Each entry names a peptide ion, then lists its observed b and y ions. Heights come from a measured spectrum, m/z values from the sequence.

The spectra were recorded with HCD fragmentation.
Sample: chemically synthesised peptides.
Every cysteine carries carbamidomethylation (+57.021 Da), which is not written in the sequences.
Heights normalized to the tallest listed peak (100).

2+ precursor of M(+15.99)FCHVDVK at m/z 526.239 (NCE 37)
[147.113,91] [y1]
[246.181,100] [y2]
[295.111,8] [b2]
[361.208,17] [y3]
[379.187,2] [y6^2+]
[403.652,2] [b6^2+]
[452.721,5] [y7^2+]
[455.142,21] [b3]
[460.277,12] [y4]
[592.201,14] [b4]
[597.336,19] [y5]
[691.269,6] [b5]
[757.366,19] [y6]
[806.296,24] [b6]
[904.435,6] [y7]

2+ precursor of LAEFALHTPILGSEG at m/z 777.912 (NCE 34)
[185.128,83] [b2]
[205.082,42] [y2]
[292.114,28] [y3]
[314.171,39] [b3]
[349.135,18] [y4]
[442.237,6] [b8^2+]
[461.239,9] [b4]
[462.219,27] [y5]
[490.764,10] [b9^2+]
[532.277,26] [b5]
[547.306,4] [b10^2+]
[575.304,2] [y6]
[603.848,1] [b11^2+]
[632.358,2] [b12^2+]
[645.361,14] [b6]
[672.356,18] [y7]
[773.404,6] [y8]
[782.420,45] [b7]
[883.467,100] [b8]
[910.463,7] [y9]
[980.520,18] [b9]
[1023.547,5] [y10]
[1093.604,58] [b10]
[1094.584,26] [y11]
[1206.688,17] [b11]
[1241.652,4] [y12]
[1263.710,9] [b12]
[1350.742,4] [b13]
[1370.695,2] [y13]

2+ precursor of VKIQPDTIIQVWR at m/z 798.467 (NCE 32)
[175.119,3] [y1]
[228.171,18] [b2]
[341.255,11] [b3]
[361.198,3] [y2]
[460.267,3] [y3]
[469.313,6] [b4]
[564.314,4] [y9^2+]
[588.325,5] [y4]
[628.343,1] [y10^2+]
[681.393,1] [b6]
[701.409,8] [y5]
[748.933,9] [y12^2+]
[814.493,3] [y6]
[895.525,1] [b8]
[915.541,12] [y7]
[1008.609,1] [b9]
[1030.568,5] [y8]
[1127.621,100] [y9]
[1136.667,1] [b10]
[1255.679,20] [y10]
[1368.763,16] [y11]

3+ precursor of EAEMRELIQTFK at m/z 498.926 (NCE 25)
[147.113,10] [y1]
[201.087,6] [b2]
[262.147,7] [y4^2+]
[294.181,12] [y2]
[318.689,15] [y5^2+]
[375.231,2] [y6^2+]
[395.229,30] [y3]
[517.803,65] [y8^2+]
[523.287,100] [y4]
[583.324,83] [y9^2+]
[636.372,95] [y5]
[647.845,81] [y10^2+]
[683.363,18] [y11^2+]
[746.314,1] [b6]
[749.456,12] [y6]
[859.398,1] [b7]
[878.498,5] [y7]

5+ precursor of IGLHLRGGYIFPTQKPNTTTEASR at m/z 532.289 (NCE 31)
[171.113,24] [b2]
[175.119,11] [y1]
[262.151,11] [y2]
[282.143,8] [y5^2+]
[284.197,2] [b3]
[333.188,43] [y3]
[383.190,4] [y7^2+]
[402.746,7] [b8^2+]
[421.256,3] [b4]
[462.231,49] [y4]
[475.938,2] [b13^3+]
[477.579,14] [y13^3+]
[484.277,100] [b9^2+]
[540.819,95] [b10^2+]
[552.786,8] [y10^2+]
[563.278,82] [y5]
[614.353,44] [b11^2+]
[616.815,5] [y11^2+]
[664.326,16] [y6]
[667.339,16] [y12^2+]
[715.865,42] [y13^2+]
[765.374,3] [y7]
[967.547,33] [b9]
[976.469,33] [y9]
[1080.631,11] [b10]
[1104.564,3] [y10]
[1227.700,8] [b11]

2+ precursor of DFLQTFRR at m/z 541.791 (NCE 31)
[175.119,20] [y1]
[263.103,24] [b2]
[290.172,1] [y4^2+]
[331.220,1] [y2]
[354.201,4] [y5^2+]
[376.187,6] [b3]
[410.743,10] [y6^2+]
[478.288,2] [y3]
[484.277,100] [y7^2+]
[504.245,1] [b4]
[579.336,5] [y4]
[605.293,1] [b5]
[707.395,5] [y5]
[820.479,2] [y6]
[908.462,6] [b7]

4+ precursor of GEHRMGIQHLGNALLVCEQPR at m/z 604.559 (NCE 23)
[175.119,2] [y1]
[272.172,15] [y2]
[345.155,20] [y5^2+]
[394.690,35] [y6^2+]
[400.230,10] [y3]
[444.219,3] [b12^3+]
[451.232,10] [y7^2+]
[467.898,34] [b13^3+]
[505.593,16] [b14^3+]
[529.273,26] [y4]
[543.288,15] [b15^3+]
[543.292,15] [y9^2+]
[576.310,5] [b16^3+]
[580.293,2] [b10^2+]
[665.825,4] [b12^2+]
[689.304,86] [y5]
[701.344,55] [b13^2+]
[715.354,2] [b19^3+]
[757.886,99] [b14^2+]
[788.372,48] [y6]
[814.428,100] [b15^2+]
[863.962,23] [b16^2+]
[901.456,17] [y7]
[943.977,1] [b17^2+]

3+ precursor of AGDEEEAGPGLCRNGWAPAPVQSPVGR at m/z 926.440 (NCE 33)
[129.066,7] [b2]
[175.119,7] [y1]
[214.634,1] [y4^2+]
[232.140,5] [y2]
[244.093,30] [b3]
[322.180,1] [y6^2+]
[331.209,1] [y3]
[373.135,17] [b4]
[420.240,47] [y8^2+]
[428.262,18] [y4]
[455.759,7] [y9^2+]
[502.178,10] [b5]
[504.285,14] [y10^2+]
[515.294,20] [y5]
[539.804,4] [y11^2+]
[631.221,8] [b6]
[643.352,25] [y6]
[702.258,6] [b7]
[742.421,9] [y7]
[757.320,2] [b15^2+]
[759.279,3] [b8]
[796.426,5] [y15^2+]
[839.473,63] [y8]
[850.360,1] [b16^2+]
[876.442,13] [y16^2+]
[885.879,6] [b17^2+]
[910.510,11] [y9]
[932.984,5] [y17^2+]
[934.405,1] [b18^2+]
[961.494,4] [y18^2+]
[1007.563,100] [y10]
[1010.021,45] [y19^2+]
[1026.438,1] [b11]
[1038.531,65] [y20^2+]
[1074.050,41] [y21^2+]
[1078.600,23] [y11]
[1138.571,20] [y22^2+]
[1203.093,10] [y23^2+]
[1264.680,2] [y12]
[1267.614,2] [y24^2+]
[1321.701,3] [y13]
[1342.569,1] [b13]
[1435.744,2] [y14]
[1456.612,1] [b14]
[1513.634,2] [b15]
[1699.713,2] [b16]
[1770.750,4] [b17]

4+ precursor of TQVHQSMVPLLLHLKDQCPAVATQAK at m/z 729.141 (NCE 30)
[147.113,10] [y1]
[218.150,18] [y2]
[230.114,32] [b2]
[329.182,21] [b3]
[346.208,6] [y3]
[393.229,41] [y8^2+]
[447.256,10] [y4]
[466.241,6] [b4]
[504.750,22] [b9^2+]
[518.293,44] [y5]
[561.292,8] [b10^2+]
[594.299,9] [b5]
[598.329,5] [y16^3+]
[617.362,47] [y6]
[658.835,9] [y12^2+]
[668.375,28] [y18^3+]
[674.376,5] [b12^2+]
[681.331,16] [b6]
[688.399,8] [y7]
[715.377,9] [y13^2+]
[742.906,8] [b13^2+]
[766.401,9] [b20^3+]
[783.906,46] [y14^2+]
[785.452,100] [y8]
[799.424,7] [b21^3+]
[799.448,7] [b14^2+]
[812.372,44] [b7]
[840.448,30] [y15^2+]
[896.991,18] [y16^2+]
[911.440,68] [b8]
[921.009,6] [b16^2+]
[945.482,10] [y9]
[953.533,9] [y17^2+]
[1002.059,69] [y18^2+]
[1065.053,8] [b18^2+]
[1121.577,16] [b10]
[1234.661,7] [b11]

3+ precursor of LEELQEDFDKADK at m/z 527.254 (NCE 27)
[147.113,34] [y1]
[243.134,48] [b2]
[362.187,8] [y6^2+]
[372.177,13] [b3]
[419.701,7] [y7^2+]
[461.272,8] [y4]
[485.261,7] [b4]
[548.251,18] [y9^2+]
[576.299,12] [y5]
[604.793,31] [y10^2+]
[669.315,100] [y11^2+]
[733.836,72] [y12^2+]
[838.394,10] [y7]
[967.437,13] [y8]

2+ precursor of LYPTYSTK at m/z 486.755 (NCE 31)
[147.113,4] [y1]
[248.160,4] [y2]
[277.155,8] [b2]
[300.155,1] [y5^2+]
[335.193,12] [y3]
[348.682,49] [y6^2+]
[430.213,1] [y7^2+]
[498.256,18] [y4]
[599.304,22] [y5]
[696.356,100] [y6]
[859.420,4] [y7]

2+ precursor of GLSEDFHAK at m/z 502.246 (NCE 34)
[147.113,15] [y1]
[171.113,48] [b2]
[218.150,19] [y2]
[258.145,13] [b3]
[309.156,1] [y5^2+]
[355.209,36] [y3]
[387.187,3] [b4]
[417.193,19] [y7^2+]
[473.735,1] [y8^2+]
[502.277,32] [y4]
[617.304,38] [y5]
[746.347,21] [y6]
[786.342,3] [b7]
[833.379,100] [y7]

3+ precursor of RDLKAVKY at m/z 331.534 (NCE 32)
[182.081,10] [y1]
[257.161,1] [b4^2+]
[272.135,100] [b2]
[292.679,7] [b5^2+]
[304.692,2] [y5^2+]
[310.176,25] [y2]
[342.214,1] [b6^2+]
[361.234,1] [y6^2+]
[385.219,11] [b3]
[406.261,1] [b7^2+]
[409.245,3] [y3]
[480.282,5] [y4]
[513.314,13] [b4]
[584.352,10] [b5]
[608.377,4] [y5]
[683.420,3] [b6]